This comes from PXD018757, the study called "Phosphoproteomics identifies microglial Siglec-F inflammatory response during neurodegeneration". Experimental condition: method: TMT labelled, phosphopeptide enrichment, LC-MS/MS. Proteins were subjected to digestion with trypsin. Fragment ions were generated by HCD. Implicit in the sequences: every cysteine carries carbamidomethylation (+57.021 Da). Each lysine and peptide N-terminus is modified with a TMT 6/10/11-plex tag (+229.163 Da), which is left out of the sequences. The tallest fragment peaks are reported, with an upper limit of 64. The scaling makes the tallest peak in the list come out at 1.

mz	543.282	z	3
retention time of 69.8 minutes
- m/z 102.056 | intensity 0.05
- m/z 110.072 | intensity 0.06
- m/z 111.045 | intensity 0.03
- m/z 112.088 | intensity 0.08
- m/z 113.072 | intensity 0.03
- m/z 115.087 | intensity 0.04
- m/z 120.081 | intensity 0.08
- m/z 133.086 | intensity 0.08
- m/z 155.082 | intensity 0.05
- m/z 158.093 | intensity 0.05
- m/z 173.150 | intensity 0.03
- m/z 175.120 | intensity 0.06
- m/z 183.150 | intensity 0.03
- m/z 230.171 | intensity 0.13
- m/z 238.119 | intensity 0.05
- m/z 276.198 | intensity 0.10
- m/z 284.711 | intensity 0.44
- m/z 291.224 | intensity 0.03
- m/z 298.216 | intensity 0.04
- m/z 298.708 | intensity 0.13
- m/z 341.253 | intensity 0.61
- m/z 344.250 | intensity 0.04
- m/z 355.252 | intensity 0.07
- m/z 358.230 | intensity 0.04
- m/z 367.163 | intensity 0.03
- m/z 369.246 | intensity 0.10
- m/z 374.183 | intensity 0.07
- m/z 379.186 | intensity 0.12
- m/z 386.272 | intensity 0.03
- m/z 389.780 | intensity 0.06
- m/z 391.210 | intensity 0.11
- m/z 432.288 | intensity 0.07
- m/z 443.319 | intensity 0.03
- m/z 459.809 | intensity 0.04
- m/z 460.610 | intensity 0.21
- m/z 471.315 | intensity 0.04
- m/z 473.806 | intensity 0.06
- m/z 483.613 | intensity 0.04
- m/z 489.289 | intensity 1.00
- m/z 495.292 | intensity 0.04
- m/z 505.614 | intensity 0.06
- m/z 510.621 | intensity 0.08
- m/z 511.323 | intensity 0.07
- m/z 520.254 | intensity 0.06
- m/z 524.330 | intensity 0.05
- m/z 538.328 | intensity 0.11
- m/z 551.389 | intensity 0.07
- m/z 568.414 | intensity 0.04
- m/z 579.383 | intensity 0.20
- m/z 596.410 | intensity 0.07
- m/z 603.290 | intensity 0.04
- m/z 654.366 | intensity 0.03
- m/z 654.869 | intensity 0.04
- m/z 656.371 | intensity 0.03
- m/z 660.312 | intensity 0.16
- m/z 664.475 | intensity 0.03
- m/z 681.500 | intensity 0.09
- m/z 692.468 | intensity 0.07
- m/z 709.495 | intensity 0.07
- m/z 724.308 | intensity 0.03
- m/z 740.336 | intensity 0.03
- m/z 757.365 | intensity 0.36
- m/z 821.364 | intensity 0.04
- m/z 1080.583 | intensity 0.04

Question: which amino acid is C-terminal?
Arginine, symbol R.

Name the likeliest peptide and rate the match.
RPIIPGM(+15.99)EFS(+79.97)R
Assignment confidence: high

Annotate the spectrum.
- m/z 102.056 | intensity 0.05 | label imm. E
- m/z 110.072 | intensity 0.06 | label unknown
- m/z 111.045 | intensity 0.03 | label unknown
- m/z 112.088 | intensity 0.08 | label imm. R-NH3
- m/z 113.072 | intensity 0.03 | label unknown
- m/z 115.087 | intensity 0.04 | label unknown
- m/z 120.081 | intensity 0.08 | label imm. F
- m/z 133.086 | intensity 0.08 | label unknown
- m/z 155.082 | intensity 0.05 | label unknown
- m/z 158.093 | intensity 0.05 | label y1-NH3
- m/z 173.150 | intensity 0.03 | label unknown
- m/z 175.120 | intensity 0.06 | label y1
- m/z 183.150 | intensity 0.03 | label unknown
- m/z 230.171 | intensity 0.13 | label whole tag
- m/z 238.119 | intensity 0.05 | label unknown
- m/z 276.198 | intensity 0.10 | label unknown
- m/z 284.711 | intensity 0.44 | label unknown
- m/z 291.224 | intensity 0.03 | label unknown
- m/z 298.216 | intensity 0.04 | label unknown
- m/z 298.708 | intensity 0.13 | label b3²⁺
- m/z 341.253 | intensity 0.61 | label unknown
- m/z 344.250 | intensity 0.04 | label unknown
- m/z 355.252 | intensity 0.07 | label b4²⁺
- m/z 358.230 | intensity 0.04 | label unknown
- m/z 367.163 | intensity 0.03 | label unknown
- m/z 369.246 | intensity 0.10 | label unknown
- m/z 374.183 | intensity 0.07 | label unknown
- m/z 379.186 | intensity 0.12 | label unknown
- m/z 386.272 | intensity 0.03 | label b1
- m/z 389.780 | intensity 0.06 | label unknown
- m/z 391.210 | intensity 0.11 | label y3-H3PO4
- m/z 432.288 | intensity 0.07 | label b6²⁺
- m/z 443.319 | intensity 0.03 | label unknown
- m/z 459.809 | intensity 0.04 | label unknown
- m/z 460.610 | intensity 0.21 | label unknown
- m/z 471.315 | intensity 0.04 | label unknown
- m/z 473.806 | intensity 0.06 | label unknown
- m/z 483.613 | intensity 0.04 | label unknown
- m/z 489.289 | intensity 1.00 | label unknown
- m/z 495.292 | intensity 0.04 | label unknown
- m/z 505.614 | intensity 0.06 | label unknown
- m/z 510.621 | intensity 0.08 | label precursor-H3PO4³⁺
- m/z 511.323 | intensity 0.07 | label unknown
- m/z 520.254 | intensity 0.06 | label y4-H3PO4
- m/z 524.330 | intensity 0.05 | label unknown
- m/z 538.328 | intensity 0.11 | label unknown
- m/z 551.389 | intensity 0.07 | label unknown
- m/z 568.414 | intensity 0.04 | label a3
- m/z 579.383 | intensity 0.20 | label b3-NH3
- m/z 596.410 | intensity 0.07 | label b3
- m/z 603.290 | intensity 0.04 | label unknown
- m/z 654.366 | intensity 0.03 | label unknown
- m/z 654.869 | intensity 0.04 | label unknown
- m/z 656.371 | intensity 0.03 | label unknown
- m/z 660.312 | intensity 0.16 | label unknown
- m/z 664.475 | intensity 0.03 | label unknown
- m/z 681.500 | intensity 0.09 | label a4
- m/z 692.468 | intensity 0.07 | label b4-NH3
- m/z 709.495 | intensity 0.07 | label b4
- m/z 724.308 | intensity 0.03 | label y6-H3PO4
- m/z 740.336 | intensity 0.03 | label unknown
- m/z 757.365 | intensity 0.36 | label unknown
- m/z 821.364 | intensity 0.04 | label y7-H3PO4
- m/z 1080.583 | intensity 0.04 | label unknown

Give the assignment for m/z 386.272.
The ion observed at m/z 386.272 is b1. It represents the first residue (R), charge 1+.

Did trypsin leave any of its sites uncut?
Zero missed sites.